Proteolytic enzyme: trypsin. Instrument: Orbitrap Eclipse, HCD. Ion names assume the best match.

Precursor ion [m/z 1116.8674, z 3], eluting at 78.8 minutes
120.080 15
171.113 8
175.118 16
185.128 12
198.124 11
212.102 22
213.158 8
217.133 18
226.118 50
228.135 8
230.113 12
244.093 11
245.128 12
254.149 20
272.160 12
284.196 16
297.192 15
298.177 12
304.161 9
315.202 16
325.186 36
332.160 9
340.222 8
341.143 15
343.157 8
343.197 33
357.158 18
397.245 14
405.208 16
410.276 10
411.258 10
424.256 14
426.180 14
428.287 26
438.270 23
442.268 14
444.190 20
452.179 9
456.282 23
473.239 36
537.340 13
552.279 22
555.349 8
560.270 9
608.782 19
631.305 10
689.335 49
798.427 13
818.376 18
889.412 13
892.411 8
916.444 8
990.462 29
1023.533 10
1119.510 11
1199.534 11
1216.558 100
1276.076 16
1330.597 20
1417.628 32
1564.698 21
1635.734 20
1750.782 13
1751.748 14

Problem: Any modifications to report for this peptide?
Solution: No, there is none to report.

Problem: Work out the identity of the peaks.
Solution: {"120.080": "imm. F", "171.113": "b2", "175.118": "y1", "185.128": "AL internal", "198.124": "PQ-CO internal", "212.102": "NP internal", "213.158": "LV internal", "217.133": "PF-CO internal", "226.118": "PQ internal", "228.135": "VQ internal", "230.113": "GTA internal", "244.093": "QD internal", "245.128": "PF internal", "254.149": "b3-H2O", "272.160": "b3", "284.196": "ALV internal", "304.161": "y2", "315.202": "a4", "325.186": "b4-H2O", "332.160": "SPF internal", "341.143": "QDP internal", "343.197": "b4", "357.158": "PQM internal", "405.208": "y3", "428.287": "a5", "438.270": "b5-H2O", "444.190": "PQMS internal", "456.282": "b5", "473.239": "PFLD internal", "537.340": "b6-H2O", "552.279": "y4", "555.349": "b6", "608.782": "y10++", "689.335": "y5", "798.427": "b8", "818.376": "y6", "889.412": "y7", "990.462": "y8", "1119.510": "y9", "1199.534": "y10-NH3", "1216.558": "y10", "1276.076": "y22++", "1330.597": "y11", "1417.628": "y12", "1564.698": "y13", "1635.734": "y14"}

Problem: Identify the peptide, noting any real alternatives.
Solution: LGTALVQDPQMSPFLDAFSNPETAEHFTER, almost certain, 99%

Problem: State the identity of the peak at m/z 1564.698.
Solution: Identity of m/z 1564.698: y13 - the last 13 residues (FSNPETAEHFTER), charge 1+.